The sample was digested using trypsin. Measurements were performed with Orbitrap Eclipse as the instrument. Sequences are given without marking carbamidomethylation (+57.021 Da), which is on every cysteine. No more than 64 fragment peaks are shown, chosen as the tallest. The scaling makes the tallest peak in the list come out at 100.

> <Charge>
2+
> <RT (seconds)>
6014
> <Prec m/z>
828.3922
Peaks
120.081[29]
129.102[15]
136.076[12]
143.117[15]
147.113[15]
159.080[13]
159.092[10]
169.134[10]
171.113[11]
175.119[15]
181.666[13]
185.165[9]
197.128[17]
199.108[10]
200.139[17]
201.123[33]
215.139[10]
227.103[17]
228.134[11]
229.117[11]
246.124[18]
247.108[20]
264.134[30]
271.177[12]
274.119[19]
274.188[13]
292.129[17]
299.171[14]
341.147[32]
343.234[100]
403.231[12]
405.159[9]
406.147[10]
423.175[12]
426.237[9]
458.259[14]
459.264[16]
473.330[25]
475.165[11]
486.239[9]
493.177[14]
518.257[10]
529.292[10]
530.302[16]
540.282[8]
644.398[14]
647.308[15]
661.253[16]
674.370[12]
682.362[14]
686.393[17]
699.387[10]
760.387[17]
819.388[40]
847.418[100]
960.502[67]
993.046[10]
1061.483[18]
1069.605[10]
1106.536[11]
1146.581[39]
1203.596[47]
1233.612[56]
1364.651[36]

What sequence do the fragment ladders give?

With m/z 828.3922 and charge 2+, the precursor has a neutral mass of 1654.770 Da.

y series, reading in from the C-terminus, initial value water plus a proton (19.018):
y1 175.119: +156.101 = R
y2 274.188: +99.069 = V
y3 403.231: +129.043 = E
y4 518.257: +115.026 = D
y5 647.308: +129.051 = E
y6 760.387: +113.079 = L/I
y7 847.418: +87.031 = S
y8 960.502: +113.084 = L/I
y9 1146.581: +186.079 = W
y10 1233.612: +87.031 = S
y11 1364.651: +131.039 = M
Gap between the last y ion and the whole peptide (MH+): 291.13 = a gap, perhaps Q + Y

b fragments, read from the N-terminus, starting with one proton (1.007):
b2 292.129: +291.122 = a gap, perhaps Q + Y
b3 423.175: +131.046 = M

Partial sequence: <gap 291.122>MSWLSLEDEVR. Mass does not tell L from I, so L stands for either.

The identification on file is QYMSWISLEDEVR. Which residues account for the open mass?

The gap of 291.122 is QY, calculated 291.122.
Total: 1654.766 Da calculated, 1654.770 Da from the precursor.

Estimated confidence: very strong, 99%
Fragment annotation: 175.119: y1+ +R | 274.188: y2+ +V | 403.231: y3+ +E | 518.257: y4+ +D | 647.308: y5+ +E | 760.387: y6+ +L | 847.418: y7+ +S | 960.502: y8+ +I | 1146.581: y9+ +W | 1233.612: y10+ +S | 1364.651: y11+ +M | 292.129: b2+ +QY | 423.175: b3+ +M | 274.119: b2-H2O+ | 405.159: b3-H2O+ | 406.147: b3-NH3+ | 493.177: b4-NH3+ | 264.134: a2+ | 819.388: p-H2O++ | 201.123: internal IS | 229.117: internal EV | 136.076: immonium Y | 159.092: immonium W